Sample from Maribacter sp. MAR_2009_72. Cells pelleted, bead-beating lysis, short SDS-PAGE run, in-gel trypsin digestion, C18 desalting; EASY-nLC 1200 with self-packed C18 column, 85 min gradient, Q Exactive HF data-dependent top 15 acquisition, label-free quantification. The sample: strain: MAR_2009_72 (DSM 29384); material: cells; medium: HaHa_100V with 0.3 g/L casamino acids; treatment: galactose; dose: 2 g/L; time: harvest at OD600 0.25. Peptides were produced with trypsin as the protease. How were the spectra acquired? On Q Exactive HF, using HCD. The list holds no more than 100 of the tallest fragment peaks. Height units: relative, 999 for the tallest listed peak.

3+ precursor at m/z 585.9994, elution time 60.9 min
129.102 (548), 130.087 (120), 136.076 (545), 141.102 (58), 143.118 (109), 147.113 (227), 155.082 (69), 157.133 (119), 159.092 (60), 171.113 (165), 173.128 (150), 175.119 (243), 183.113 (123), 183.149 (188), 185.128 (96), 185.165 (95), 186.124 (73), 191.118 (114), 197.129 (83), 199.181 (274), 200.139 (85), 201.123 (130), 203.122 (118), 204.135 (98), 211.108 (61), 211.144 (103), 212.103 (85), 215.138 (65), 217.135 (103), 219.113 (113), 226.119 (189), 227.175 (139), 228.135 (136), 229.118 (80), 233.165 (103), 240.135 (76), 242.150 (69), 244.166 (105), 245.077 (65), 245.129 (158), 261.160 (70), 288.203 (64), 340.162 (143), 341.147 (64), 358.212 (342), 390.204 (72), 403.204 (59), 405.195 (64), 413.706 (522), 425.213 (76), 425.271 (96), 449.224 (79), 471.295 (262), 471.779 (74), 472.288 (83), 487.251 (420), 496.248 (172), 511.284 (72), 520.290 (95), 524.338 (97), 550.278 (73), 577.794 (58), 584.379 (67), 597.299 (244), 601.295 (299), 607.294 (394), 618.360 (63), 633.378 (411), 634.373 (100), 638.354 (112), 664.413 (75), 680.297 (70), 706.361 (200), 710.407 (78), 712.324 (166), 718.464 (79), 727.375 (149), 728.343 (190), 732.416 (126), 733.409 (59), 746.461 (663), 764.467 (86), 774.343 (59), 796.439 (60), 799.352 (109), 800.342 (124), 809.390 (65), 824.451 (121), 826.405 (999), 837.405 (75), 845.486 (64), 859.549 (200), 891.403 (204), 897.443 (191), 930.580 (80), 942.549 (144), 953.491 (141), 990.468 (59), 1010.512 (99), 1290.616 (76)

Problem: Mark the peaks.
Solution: 147.113 is y1 | 487.251 is y4 | 601.295 is y5 | 826.405 is y7 | 413.706 is y7++ | 897.443 is y8 | 449.224 is y8++ | 520.290 is b4 | 633.378 is b5 | 746.461 is b6 | 859.549 is b7 | 930.580 is b8 | 129.102 is y1-H2O | 130.087 is y1-NH3 | 712.324 is y6-NH3 | 405.195 is y7-NH3++ | 796.439 is b14-H2O++ | 718.464 is a6 | 340.162 is PQN internal | 341.147 is PNE internal | 358.212 is PFL internal | 471.295 is PFLI internal | 584.379 is PFLIL internal | 680.297 is PQNPNE internal

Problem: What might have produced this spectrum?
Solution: KFPFLILAPQNPNEK
Posterior probability: 99%
Other possibilities: none in contention
Probably co-isolated: LGNYNPDFMVGFNNR, charge 3, m/z 586.61; its peaks: 171.113 is b2 | 175.119 is y1 | 403.204 is y3 | 607.294 is y5 | 706.361 is y6 | 774.343 is b7 | 837.405 is y7